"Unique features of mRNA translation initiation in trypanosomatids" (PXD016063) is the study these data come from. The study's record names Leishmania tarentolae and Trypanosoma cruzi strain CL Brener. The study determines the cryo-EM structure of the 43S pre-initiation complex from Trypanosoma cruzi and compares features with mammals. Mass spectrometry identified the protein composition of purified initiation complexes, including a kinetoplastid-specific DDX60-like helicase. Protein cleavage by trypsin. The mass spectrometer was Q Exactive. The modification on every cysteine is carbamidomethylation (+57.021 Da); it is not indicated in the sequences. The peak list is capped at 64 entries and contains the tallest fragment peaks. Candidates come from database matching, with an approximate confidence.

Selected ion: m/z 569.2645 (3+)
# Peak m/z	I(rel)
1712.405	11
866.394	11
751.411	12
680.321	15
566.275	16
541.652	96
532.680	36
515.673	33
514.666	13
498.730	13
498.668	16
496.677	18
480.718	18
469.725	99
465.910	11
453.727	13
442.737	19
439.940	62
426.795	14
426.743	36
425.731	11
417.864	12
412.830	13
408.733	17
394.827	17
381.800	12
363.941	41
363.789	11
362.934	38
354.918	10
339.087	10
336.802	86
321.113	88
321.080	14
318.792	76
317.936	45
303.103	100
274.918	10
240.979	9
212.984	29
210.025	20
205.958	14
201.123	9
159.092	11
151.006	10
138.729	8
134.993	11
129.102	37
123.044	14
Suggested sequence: KTQTDEHWNPYMR
Conf.: 0.90
Modifications: none | Chemical formula: C74H108N22O23S | Mass error: +2.2 ppm | Share of listed intensity explained: 4% | Observed mass: 1704.772 Da
Marked peaks: immonium W 159.09, y4 566.28, y5 680.32, y6 866.39